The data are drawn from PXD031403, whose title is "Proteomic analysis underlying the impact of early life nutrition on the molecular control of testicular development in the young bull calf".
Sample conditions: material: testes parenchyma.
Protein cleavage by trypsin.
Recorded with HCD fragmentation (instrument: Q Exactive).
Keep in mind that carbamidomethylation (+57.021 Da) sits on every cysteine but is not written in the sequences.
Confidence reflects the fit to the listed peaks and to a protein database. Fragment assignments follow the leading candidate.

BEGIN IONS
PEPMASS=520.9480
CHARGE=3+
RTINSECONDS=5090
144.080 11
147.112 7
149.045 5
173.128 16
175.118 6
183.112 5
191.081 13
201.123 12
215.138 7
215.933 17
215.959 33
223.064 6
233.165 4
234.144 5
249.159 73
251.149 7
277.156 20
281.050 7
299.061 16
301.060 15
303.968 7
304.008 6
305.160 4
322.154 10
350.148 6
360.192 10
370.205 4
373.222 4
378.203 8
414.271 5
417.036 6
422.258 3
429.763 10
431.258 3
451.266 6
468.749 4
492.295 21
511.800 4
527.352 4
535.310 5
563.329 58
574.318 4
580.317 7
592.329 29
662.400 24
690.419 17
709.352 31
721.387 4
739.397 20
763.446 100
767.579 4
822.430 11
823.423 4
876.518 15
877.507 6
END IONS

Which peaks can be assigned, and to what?
147.112 (y1+ +K), 234.144 (y2+ +S), 535.310 (y5+ +TSL), 592.329 (y6+ +G), 739.397 (y7+ +F), 370.205 (y7++), 251.149 (b2+ +HL), 451.266 (b4+ +TV), 580.317 (b5+ +E), 709.352 (b6+ +E), 822.430 (b7+ +L), 574.318 (y6-H2O+), 721.387 (y7-H2O+)

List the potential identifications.
HLTVEELFGTSLSK
Estimated probability: 99%
Probably co-isolated: YLTVAAVFR (2+, m/z 520.30): 175.118 (y1+), 277.156 (b2+), 378.203 (b3+), 492.295 (y4+), 563.329 (y5+), 662.400 (y6+), 763.446 (y7+)